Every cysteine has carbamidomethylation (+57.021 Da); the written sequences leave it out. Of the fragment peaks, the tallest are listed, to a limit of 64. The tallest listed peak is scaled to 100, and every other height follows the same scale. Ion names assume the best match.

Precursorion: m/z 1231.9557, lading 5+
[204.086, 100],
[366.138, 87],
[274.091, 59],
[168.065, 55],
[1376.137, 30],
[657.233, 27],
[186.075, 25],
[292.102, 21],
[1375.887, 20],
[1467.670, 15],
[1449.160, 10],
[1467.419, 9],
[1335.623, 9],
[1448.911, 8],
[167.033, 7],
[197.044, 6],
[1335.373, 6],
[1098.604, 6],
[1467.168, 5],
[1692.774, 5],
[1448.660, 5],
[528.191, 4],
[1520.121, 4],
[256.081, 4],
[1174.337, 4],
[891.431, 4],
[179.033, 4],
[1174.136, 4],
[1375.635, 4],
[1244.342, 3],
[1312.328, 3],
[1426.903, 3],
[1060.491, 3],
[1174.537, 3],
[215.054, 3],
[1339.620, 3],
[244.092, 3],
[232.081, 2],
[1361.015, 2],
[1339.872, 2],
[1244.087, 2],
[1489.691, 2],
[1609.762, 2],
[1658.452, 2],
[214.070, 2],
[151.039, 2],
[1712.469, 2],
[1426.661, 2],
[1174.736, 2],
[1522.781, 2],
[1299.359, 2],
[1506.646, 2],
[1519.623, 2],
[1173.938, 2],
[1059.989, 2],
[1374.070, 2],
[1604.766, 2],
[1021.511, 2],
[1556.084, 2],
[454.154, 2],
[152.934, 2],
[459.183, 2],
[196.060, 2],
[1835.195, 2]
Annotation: none made
ID: unassigned
Observed mass: 6154.742 Da

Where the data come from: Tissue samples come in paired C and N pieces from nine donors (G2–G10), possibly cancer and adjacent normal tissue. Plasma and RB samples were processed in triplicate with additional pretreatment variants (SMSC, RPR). The proteins were cleaved with trypsin. Dissociation method: HCD.